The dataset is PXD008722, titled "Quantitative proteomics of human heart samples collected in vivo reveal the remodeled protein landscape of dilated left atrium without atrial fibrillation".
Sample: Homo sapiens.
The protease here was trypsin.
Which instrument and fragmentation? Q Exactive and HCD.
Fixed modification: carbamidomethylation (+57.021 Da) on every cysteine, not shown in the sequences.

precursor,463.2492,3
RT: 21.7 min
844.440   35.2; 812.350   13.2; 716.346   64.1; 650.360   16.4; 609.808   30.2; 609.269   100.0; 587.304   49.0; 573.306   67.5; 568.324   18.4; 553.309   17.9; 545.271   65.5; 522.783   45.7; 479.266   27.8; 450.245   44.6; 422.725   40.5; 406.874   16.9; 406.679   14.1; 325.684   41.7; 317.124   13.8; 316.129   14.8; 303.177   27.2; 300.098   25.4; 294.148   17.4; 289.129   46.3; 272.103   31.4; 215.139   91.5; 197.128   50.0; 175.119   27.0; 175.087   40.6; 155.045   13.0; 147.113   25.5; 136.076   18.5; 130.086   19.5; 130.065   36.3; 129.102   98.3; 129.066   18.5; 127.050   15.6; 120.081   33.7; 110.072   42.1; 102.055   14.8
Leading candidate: EITSLKEHFGAR
Estimated confidence: 99%
Also possible: none close
PTMs: none; Chemical formula: C61H98N18O19; Calculated mass: 1386.7256 Da; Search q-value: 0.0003; Species: Homo sapiens; Observed mass: 1386.726 Da; Residues the ladder does not order: E1-I2, G10-A11
Fragment annotation: 102.055 a1 | 110.072 imm H | 120.081 imm F | 129.066 int GA | 175.119 y1 | 215.139 a2 | 303.177 y3 | 422.725 y7^2 | 450.245 y4 | 479.266 y8^2 | 522.783 y9^2 | 573.306 y10^2 | 587.304 y5 | 716.346 y6 | 844.440 y7